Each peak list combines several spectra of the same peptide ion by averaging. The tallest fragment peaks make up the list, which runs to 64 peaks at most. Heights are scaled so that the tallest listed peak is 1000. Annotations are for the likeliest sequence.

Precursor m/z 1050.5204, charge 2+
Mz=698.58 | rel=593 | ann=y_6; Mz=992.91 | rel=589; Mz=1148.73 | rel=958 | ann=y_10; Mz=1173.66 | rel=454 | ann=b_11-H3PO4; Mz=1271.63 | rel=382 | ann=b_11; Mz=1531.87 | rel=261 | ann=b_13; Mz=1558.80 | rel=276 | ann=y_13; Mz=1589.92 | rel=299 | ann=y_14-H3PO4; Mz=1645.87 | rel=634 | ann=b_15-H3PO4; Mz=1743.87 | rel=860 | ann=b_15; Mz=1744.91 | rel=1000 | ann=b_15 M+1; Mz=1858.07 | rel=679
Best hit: ILSVES(ph)NEYGVMELVIPK - 80%; else ILS(ph)VESNEYGVMELVIPK - 10%

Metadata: The analysed material came from Plasmodium falciparum. Acquired with CID fragmentation. The fragment scans are low resolution (about ±0.5 m/z).